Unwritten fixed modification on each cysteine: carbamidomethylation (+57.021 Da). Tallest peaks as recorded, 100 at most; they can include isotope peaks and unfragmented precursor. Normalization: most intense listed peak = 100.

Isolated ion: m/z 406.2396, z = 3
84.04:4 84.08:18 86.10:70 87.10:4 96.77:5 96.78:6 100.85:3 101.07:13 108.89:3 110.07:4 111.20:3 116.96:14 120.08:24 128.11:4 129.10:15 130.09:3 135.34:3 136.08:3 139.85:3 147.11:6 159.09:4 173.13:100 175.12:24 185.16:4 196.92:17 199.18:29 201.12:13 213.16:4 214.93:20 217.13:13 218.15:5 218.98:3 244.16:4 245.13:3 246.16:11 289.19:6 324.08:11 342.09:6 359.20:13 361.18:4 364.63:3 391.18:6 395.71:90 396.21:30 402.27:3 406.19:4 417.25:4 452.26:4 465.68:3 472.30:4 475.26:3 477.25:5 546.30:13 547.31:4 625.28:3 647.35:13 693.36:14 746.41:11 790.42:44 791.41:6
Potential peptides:
1. TVLIPFENKR	high
Elemental formula: C56H93N15O15
Calculated monoisotopic mass: 1215.6976 Da
Matched intensity: 63%
Bonds covered: 7 of 9
From protein: Lon protease (lon, P0A9M0)
Taxon: Escherichia coli
Stretches of unproven order: T1-V2, N8-K9
Annotation:
84.04,Imm-E-H2O
84.08,Imm-K-NH3
86.10,Imm-L/I
87.10,Imm-L/I 13C
120.08,Imm-F
173.13,a2
175.12,y1
185.16,internal-VL-CO
201.12,b2
213.16,internal-VL
217.13,internal-PF-CO
245.13,internal-PF
395.71,y6++
396.21,y6++ 13C
417.25,y3
452.26,y7++
546.30,y4
547.31,y4 13C
693.36,y5
790.42,y6

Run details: The study's record names Escherichia coli and Bacillus subtilis subsp. subtilis 6051-HGW. Experimental condition: strain: K12; material: cells; medium: M9 minimal medium with glucose; treatment: glucose-2-13C labeling; dose: 0% 13C2 glucose (natural abundance). Digestion protease: trypsin. The mass spectrometer used was Q Exactive Plus, with HCD as the fragmentation method.